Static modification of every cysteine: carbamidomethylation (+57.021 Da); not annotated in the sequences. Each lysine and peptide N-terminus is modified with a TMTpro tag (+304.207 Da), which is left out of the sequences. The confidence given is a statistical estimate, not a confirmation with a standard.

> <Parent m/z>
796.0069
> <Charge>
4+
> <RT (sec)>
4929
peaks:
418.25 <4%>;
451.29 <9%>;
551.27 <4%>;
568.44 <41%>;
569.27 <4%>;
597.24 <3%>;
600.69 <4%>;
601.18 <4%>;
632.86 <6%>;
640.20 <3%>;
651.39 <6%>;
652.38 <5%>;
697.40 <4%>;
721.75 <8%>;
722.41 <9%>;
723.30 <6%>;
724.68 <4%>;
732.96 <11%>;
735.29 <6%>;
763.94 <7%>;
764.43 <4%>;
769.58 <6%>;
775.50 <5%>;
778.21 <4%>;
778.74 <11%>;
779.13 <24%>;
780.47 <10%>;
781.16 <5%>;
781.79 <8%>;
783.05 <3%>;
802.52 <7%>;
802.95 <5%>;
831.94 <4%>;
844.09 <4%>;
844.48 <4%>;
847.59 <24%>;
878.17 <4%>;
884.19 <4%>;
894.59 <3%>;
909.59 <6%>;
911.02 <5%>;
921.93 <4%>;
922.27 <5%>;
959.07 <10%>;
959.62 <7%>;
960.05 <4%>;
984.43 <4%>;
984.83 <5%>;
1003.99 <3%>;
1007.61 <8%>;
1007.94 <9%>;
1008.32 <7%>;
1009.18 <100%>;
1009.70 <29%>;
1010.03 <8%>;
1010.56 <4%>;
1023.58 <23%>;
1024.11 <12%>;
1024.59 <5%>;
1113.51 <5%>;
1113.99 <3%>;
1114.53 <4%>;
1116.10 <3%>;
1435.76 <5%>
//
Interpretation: LLGKDEVTLPLNKPVTVK (0.99)
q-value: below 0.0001; Protein: Outer membrane stress sensor protease DegS (KY5_2774, A0A291Q840); Taxon: Streptomyces formicae; Measured neutral mass: 3179.998 Da
Annotation: 568.44 -> b5 2+, 847.59 -> y5, 779.13 -> b13 3+, 1023.58 -> y13 2+, 732.96 -> b8 2+, 780.47 -> b9-H2O 2+, 959.07 -> y12 2+, 451.29 -> y1, 802.52 -> y9 2+, 909.59 -> y11 2+, 651.39 -> y3, 418.25 -> b1, 894.59 -> b11 2+

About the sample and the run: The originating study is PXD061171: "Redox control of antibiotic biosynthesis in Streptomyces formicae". Sample: Streptomyces formicae. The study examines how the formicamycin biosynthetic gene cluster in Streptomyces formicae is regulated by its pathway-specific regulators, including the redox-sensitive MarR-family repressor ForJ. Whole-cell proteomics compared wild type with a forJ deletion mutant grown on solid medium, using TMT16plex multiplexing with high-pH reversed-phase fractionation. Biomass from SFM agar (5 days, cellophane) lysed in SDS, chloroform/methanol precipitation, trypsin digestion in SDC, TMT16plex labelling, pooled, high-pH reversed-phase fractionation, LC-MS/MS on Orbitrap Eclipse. Recorded for this sample: material: whole-cell biomass; medium: SFM agar; time: 5 days growth. The proteins had been digested by trypsin. Instrument: Orbitrap Eclipse (fragmentation by CID). Low-resolution MS/MS; allow 0.5 m/z on fragment masses.